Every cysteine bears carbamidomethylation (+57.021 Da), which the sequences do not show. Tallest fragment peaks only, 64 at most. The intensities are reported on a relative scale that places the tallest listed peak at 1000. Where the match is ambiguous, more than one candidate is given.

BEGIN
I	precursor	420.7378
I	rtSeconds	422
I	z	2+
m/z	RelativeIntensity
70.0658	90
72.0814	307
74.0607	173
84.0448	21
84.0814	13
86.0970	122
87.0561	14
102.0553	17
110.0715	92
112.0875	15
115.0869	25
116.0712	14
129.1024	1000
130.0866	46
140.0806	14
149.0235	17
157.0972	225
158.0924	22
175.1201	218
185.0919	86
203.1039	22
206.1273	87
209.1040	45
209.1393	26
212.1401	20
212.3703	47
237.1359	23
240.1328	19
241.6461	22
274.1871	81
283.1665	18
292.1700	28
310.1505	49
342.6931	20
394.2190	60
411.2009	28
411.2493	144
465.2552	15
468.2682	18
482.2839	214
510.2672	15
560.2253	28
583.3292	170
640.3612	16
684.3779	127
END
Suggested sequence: GVTTAHVR
Posterior probability: 0.99
Elemental formula: C35H61N13O11
Precursor mass error: -0.4 ppm
Bond coverage: 6 of 7
Observed mass: 839.461 Da
Residues the ladder does not order: G1-V2
Peaks accounted for: 72.0814 (Imm-V); 74.0607 (Imm-T); 110.0715 (Imm-H); 112.0875 (Imm-R-NH3); 129.1024 (a2); 157.0972 (b2); 158.0924 (y1-NH3); 175.1201 (y1); 185.0919 (internal-TT-H2O); 203.1039 (internal-TT); 209.1040 (internal-AH); 209.1393 (internal-HV-CO); 237.1359 (internal-HV); 240.1328 (b3-H2O); 241.6461 (y4 2+); 274.1871 (y2); 283.1665 (y5-H2O 2+); 292.1700 (y5 2+); 310.1505 (internal-TAH); 342.6931 (y6 2+); 394.2190 (y3-NH3); 411.2009 (internal-TTAH); 411.2493 (y3); 465.2552 (y4-NH3); 482.2839 (y4); 583.3292 (y5); 684.3779 (y6)

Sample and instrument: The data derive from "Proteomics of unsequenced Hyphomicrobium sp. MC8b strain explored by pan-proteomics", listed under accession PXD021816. The sample comes from Hyphomicrobium sp. MC8b. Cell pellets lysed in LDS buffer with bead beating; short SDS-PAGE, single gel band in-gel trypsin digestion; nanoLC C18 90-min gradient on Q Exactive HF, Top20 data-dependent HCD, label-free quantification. Conditions of this sample: strain: MC8b; material: cells; medium: mineral minimal medium; time: exponential phase; genome: PRJEB40967. Enzyme used for proteolysis: trypsin. Tandem mass spectra were obtained on Q Exactive HF.